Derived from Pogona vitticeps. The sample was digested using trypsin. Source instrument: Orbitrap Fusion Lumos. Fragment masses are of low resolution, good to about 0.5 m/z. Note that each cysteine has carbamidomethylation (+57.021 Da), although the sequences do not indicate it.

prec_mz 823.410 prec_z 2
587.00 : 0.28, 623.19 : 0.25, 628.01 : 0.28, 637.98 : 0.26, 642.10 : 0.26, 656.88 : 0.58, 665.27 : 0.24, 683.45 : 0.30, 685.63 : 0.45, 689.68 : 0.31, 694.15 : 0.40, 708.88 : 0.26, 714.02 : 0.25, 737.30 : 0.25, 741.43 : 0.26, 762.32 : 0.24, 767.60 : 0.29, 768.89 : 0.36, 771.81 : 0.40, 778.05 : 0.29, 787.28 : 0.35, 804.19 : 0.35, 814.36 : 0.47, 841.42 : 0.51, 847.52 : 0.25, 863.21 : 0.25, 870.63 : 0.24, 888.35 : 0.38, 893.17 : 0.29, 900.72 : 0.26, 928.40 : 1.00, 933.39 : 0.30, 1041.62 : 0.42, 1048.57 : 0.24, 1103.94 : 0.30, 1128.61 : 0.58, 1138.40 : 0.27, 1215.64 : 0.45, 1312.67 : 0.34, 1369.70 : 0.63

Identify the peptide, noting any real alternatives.
LYGPSSISFADDFVK
Confidence in the match: 0.99

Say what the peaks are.
623.19,y5
656.88,y12^2+
685.63,y13^2+
814.36,precursor-H2O^2+
841.42,y7
928.40,y8
1041.62,y9
1128.61,y10
1215.64,y11
1312.67,y12
1369.70,y13

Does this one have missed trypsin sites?
No, none.

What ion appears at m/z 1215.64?
The identity of the m/z 1215.64 peak is y11: the last 11 residues (SSISFADDFVK), charge 1+.